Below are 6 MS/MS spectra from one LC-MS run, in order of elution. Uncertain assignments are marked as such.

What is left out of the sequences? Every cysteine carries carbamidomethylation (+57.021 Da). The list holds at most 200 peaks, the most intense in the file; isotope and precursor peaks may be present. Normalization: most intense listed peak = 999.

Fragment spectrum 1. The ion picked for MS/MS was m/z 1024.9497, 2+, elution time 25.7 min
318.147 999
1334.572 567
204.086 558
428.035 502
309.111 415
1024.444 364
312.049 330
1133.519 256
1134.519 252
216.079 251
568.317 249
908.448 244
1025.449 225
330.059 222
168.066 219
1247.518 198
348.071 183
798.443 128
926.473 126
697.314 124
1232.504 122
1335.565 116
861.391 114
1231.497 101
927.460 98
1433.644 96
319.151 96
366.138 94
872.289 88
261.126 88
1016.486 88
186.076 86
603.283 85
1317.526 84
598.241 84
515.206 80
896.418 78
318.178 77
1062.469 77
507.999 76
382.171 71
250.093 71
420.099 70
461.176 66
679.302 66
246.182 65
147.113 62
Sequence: GPSGTDTVSGQSNSGNNGNNGK
Conf.: high, 90%
Runners-up: -
Theoretical neutral mass: 2047.8791 Da
Observed mass: 2047.885 Da
Interpreted peaks: y1 (147.113), y3 (318.178), b5-H2O (382.171), b6 (515.206), b7-H2O (598.241), y6 (603.283), b8-H2O (697.314), y9 (861.391), y11 (1062.469), y13 (1247.518), y14-NH3 (1317.526), y14 (1334.572), y14 isotope (1335.565), y15 (1433.644)

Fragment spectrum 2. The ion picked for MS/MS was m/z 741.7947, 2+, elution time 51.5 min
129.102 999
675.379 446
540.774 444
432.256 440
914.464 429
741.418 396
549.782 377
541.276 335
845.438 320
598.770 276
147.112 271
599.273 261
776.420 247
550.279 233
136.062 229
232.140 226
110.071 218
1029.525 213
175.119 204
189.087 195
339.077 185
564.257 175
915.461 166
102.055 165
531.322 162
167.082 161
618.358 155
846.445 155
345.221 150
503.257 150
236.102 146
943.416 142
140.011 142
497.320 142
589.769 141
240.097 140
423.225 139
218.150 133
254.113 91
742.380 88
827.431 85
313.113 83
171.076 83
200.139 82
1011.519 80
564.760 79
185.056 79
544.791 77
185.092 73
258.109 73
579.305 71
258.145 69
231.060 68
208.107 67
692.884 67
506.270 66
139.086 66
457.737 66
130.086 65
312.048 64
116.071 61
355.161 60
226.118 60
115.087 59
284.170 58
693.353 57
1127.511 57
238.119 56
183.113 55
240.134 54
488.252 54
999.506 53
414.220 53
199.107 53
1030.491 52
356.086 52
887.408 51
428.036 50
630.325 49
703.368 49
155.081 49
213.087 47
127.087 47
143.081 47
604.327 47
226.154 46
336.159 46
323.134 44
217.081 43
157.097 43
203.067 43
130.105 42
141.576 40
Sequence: TSS(ph)PSS(ph)TGSVSLGR
Conf.: high, 95%
Runners-up: -
Theoretical neutral mass: 1481.5800 Da
Observed mass: 1481.575 Da
Interpreted peaks: b2-H2O (171.076), y1 (175.119), b2 (189.087), y2 (232.140), internal SLG-H2O (240.134), b3-H3PO4 (258.109), internal SLG (258.145), y3 (345.221), b4-H3PO4 (355.161), b3 (356.086), y9-H3PO4²⁺ (423.225), y4 (432.256), y5 (531.322), y11²⁺ (564.257), y11²⁺ isotope (564.760), y12-H3PO4²⁺ (598.770), y12-H3PO4²⁺ isotope (599.273), y6 (618.358), y7 (675.379), y8 (776.420), y9-H3PO4 (845.438), y9-H3PO4 isotope (846.445), y9 (943.416), y11-H3PO4 (1029.525), y11 (1127.511)

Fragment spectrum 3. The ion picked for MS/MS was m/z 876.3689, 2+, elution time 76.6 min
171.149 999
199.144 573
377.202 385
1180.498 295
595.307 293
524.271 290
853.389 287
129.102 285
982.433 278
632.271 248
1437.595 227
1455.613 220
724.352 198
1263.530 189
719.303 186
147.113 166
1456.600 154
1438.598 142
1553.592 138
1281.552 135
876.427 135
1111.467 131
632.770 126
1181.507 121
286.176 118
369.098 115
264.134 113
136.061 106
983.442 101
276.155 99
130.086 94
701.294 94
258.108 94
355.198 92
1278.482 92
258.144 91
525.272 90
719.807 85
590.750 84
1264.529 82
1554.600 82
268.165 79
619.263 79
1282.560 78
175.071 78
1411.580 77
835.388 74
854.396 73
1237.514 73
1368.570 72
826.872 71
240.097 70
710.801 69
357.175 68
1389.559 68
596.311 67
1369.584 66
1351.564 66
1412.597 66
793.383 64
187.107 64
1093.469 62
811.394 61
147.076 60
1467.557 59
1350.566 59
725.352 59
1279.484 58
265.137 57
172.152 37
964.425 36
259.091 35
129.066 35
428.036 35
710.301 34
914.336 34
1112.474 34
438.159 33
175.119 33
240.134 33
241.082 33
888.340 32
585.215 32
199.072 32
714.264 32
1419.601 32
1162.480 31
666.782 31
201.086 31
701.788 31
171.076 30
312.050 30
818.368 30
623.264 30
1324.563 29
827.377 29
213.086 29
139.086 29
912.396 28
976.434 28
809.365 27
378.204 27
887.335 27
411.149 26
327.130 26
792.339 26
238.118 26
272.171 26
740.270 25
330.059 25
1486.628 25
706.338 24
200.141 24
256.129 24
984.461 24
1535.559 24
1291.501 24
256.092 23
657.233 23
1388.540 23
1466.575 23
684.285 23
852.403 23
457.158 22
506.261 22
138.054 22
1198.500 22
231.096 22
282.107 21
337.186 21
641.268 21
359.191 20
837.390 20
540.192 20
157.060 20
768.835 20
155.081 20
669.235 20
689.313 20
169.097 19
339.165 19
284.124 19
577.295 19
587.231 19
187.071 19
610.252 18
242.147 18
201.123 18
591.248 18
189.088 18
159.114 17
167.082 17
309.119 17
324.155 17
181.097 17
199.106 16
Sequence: VVSSTS(ph)EEEEAFTEK
Conf.: very high, 99%
Runners-up: -
Theoretical neutral mass: 1750.7186 Da
Observed mass: 1750.723 Da
Interpreted peaks: y1-H2O (129.102), y1-NH3 (130.086), internal SS-CO (147.076), y1 (147.113), internal SS-H2O (157.060), internal VS-CO (159.114), internal VS-H2O (169.097), internal ST-H2O (171.076), a2 (171.149), a2 isotope (172.152), internal SS (175.071), internal VS (187.107), internal ST (189.088), b2 (199.144), internal EA (201.086), internal TE-H2O (213.086), internal TE (231.096), internal EE-H2O (241.082), y2-H2O (258.144), internal EE (259.091), b3-H2O (268.165), y2 (276.155), b3 (286.176), b4-H2O (355.198), y3-H2O (359.191), y3 (377.202), y3 isotope (378.204), y4-H2O (506.261), y4 (524.271), y4 isotope (525.272), y5-H2O (577.295), y10-H3PO4²⁺ (590.750), y10-H3PO4²⁺ isotope (591.248), y5 (595.307), y5 isotope (596.311), y6-H2O (706.338), y6 (724.352), y6 isotope (725.352), y7-H2O (835.388), y7 (853.389), y7 isotope (854.396), y8-H2O (964.425), y8 (982.433), y8 isotope (983.442), y9-H2O (1093.469), y9 (1111.467), y9 isotope (1112.474), y10-H3PO4 (1180.498), y10-H3PO4 isotope (1181.507), y10 (1278.482), y10 isotope (1279.484), y11-H3PO4 (1281.552), y11-H3PO4 isotope (1282.560), y12-H3PO4 (1368.570), y12-H3PO4 isotope (1369.584), y13-H3PO4 (1455.613), y13-H2O (1535.559), y13 (1553.592), y13 isotope (1554.600)

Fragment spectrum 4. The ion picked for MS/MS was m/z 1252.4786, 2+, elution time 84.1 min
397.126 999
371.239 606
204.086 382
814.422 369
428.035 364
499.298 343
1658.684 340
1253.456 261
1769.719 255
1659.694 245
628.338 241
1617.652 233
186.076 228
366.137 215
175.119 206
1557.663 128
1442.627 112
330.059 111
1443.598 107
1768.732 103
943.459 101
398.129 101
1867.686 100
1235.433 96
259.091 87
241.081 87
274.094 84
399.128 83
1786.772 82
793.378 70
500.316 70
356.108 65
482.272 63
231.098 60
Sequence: SADCSVQTDDEDS(ph)AEWEQPVR
Conf.: very high, 98%
Runners-up: -
Theoretical neutral mass: 2502.9483 Da
Observed mass: 2502.943 Da
Interpreted peaks: y1 (175.119), y3 (371.239), y4-NH3 (482.272), y4 (499.298), y5 (628.338), y6 (814.422), y7 (943.459), y12-H3PO4 (1442.627), y14-H3PO4 (1658.684), y14-H3PO4 isotope (1659.694), y15-NH3 (1867.686)

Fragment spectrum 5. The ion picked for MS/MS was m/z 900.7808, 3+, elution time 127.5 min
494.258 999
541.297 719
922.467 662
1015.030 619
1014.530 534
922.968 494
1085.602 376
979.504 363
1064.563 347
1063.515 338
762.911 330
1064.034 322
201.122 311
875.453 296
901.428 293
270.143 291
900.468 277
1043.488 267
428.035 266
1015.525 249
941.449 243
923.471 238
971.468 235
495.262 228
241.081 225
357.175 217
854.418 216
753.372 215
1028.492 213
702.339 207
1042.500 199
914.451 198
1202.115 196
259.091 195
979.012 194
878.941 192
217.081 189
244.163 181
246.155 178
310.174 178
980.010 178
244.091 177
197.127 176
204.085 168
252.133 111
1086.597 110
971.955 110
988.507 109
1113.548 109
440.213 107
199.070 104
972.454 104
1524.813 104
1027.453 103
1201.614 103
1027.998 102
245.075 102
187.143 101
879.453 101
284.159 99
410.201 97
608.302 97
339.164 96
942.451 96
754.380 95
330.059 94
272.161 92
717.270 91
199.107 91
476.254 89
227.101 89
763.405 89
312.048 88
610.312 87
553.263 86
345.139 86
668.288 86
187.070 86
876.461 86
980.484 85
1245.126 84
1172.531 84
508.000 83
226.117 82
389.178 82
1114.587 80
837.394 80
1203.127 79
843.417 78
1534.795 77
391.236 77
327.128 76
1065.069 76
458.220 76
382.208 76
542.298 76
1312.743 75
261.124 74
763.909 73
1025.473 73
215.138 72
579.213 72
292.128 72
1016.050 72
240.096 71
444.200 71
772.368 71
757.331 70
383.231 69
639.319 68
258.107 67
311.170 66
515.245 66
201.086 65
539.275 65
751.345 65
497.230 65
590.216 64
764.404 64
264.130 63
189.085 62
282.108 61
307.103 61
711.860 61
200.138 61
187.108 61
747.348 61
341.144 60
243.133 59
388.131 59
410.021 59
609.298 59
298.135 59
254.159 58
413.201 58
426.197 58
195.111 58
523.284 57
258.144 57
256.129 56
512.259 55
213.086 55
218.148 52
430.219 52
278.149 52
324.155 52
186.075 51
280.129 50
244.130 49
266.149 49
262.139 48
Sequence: LSSSTVAISYS(ph)PDRAPLGPLNPSYK
Conf.: high, 90%
Runners-up: LSSSTVAIS(ph)YSPDRAPLGPLNPSYK (very low, 5%)
Theoretical neutral mass: 2699.3208 Da
Protein: MAP7 domain containing 2 (MAP7D2, A0A1D5Q3T0)
Observed mass: 2699.321 Da
Interpreted peaks (top candidate): y3²⁺ (199.107), b2 (201.122), b3-H2O (270.143), internal TVA (272.161), y2 (310.174), b4-H2O (357.175), internal GPLN (382.208), b5-H2O (458.220), y4-H2O (476.254), y4 (494.258), y4 isotope (495.262), y5 (608.302), y14²⁺ (762.911), y15-H2O²⁺ (837.394), y8 (875.453), y8 isotope (876.461), y16-H3PO4²⁺ (878.941), y17-H3PO4²⁺ (922.467), y17-H3PO4²⁺ isotope (922.968), y17-H3PO4²⁺ 2nd isotope (923.471), y17²⁺ (971.468), y18-H3PO4²⁺ (979.012), y19-H3PO4²⁺ (1014.530), y19-H3PO4²⁺ isotope (1015.030), y19-H3PO4²⁺ 2nd isotope (1015.525), y18²⁺ (1027.998), y18²⁺ isotope (1028.492), y19²⁺ (1063.515), y10 (1085.602), y10 isotope (1086.597), y21-H3PO4²⁺ (1114.587), y23-H3PO4²⁺ (1201.614), y23-H3PO4²⁺ isotope (1202.115), y24-H3PO4²⁺ (1245.126), y12 (1312.743), y14 (1524.813)

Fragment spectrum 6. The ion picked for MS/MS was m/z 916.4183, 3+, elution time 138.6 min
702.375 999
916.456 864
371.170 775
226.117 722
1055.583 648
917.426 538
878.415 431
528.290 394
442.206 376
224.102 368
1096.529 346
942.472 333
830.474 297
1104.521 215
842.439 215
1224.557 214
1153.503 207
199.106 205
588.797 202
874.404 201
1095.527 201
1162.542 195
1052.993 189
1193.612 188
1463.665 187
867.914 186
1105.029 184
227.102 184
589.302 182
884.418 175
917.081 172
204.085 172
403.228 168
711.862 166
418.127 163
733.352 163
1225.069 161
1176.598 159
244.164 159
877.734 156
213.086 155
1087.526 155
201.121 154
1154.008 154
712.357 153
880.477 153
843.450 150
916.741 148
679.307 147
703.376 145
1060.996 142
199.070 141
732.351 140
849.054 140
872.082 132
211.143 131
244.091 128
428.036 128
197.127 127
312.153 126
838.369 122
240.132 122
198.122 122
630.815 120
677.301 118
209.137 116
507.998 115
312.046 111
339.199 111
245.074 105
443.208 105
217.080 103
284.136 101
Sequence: SPWASDFKDFQESS(ph)PQKGLEVER
Conf.: moderate, 75%
Runners-up: SPWASDFKDFQES(ph)SPQKGLEVER (very low, 15%)
Observed mass: 2746.233 Da
Interpreted peaks (top candidate): b3 (371.170), y3 (403.228), b4 (442.206), b4 isotope (443.208), y9²⁺ (528.290), y6 (702.375), y6 isotope (703.376), y7 (830.474), y9 (1055.583), y18-H3PO4²⁺ (1060.996), y19-H3PO4²⁺ (1104.521), y19-H3PO4²⁺ isotope (1105.029), y19²⁺ (1153.503), y19²⁺ isotope (1154.008)

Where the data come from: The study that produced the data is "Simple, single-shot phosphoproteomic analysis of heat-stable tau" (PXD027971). Species listed for the study: Macaca mulatta and Rattus norvegicus. The digesting enzyme was trypsin. Instrument | Q Exactive.